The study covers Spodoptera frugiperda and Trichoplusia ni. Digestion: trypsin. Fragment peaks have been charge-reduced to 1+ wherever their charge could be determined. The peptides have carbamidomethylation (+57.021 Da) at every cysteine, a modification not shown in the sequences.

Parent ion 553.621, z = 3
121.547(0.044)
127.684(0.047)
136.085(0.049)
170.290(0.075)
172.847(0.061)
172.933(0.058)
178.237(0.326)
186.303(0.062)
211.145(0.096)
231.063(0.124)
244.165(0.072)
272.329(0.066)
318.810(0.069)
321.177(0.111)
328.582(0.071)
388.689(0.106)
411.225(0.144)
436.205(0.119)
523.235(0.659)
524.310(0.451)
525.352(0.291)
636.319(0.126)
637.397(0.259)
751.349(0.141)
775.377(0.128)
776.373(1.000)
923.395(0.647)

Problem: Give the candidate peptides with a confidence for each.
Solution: {"LPIAEIVGDDLSDSSK": "confident, 99%"}

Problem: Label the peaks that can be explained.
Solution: 321.177 y3 | 436.205 y4 | 523.235 y5 | 636.319 y6 | 751.349 y7 | 923.395 y9 | 211.145 b2 | 524.310 b5 | 637.397 b6 | 231.063 internal DD | 411.225 internal PIAE

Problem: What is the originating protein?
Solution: Uncharacterized protein LOC113506908 (LOC113506908, A0A7E5WXH7, Trichoplusia ni), residues 95 to 110.

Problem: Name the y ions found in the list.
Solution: y3, y4, y5, y6, y7 and y9.